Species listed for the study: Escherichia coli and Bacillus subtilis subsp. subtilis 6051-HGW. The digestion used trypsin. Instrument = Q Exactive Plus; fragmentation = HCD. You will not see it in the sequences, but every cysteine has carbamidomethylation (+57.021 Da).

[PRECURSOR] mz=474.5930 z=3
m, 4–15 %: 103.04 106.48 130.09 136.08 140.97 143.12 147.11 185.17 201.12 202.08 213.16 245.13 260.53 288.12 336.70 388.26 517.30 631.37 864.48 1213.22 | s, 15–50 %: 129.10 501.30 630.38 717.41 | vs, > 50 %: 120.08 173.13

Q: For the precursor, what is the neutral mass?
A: Neutral mass: 1420.757 Da; formula: (m/z − 1.00728) × 3.

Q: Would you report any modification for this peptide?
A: Nope.

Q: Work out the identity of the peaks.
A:
120.08	imm(F)
129.10	y1-H2O+
130.09	y1-NH3+
147.11	y1+
173.13	a2+
201.12	b2+
202.08	internal SN
388.26	y3+
517.30	y4+
630.38	y5+
717.41	y6+
864.48	y7+

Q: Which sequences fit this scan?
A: SIGVSNFSLEQLK (near certain)

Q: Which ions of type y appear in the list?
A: y1, y3, y4, y5, y6 and y7.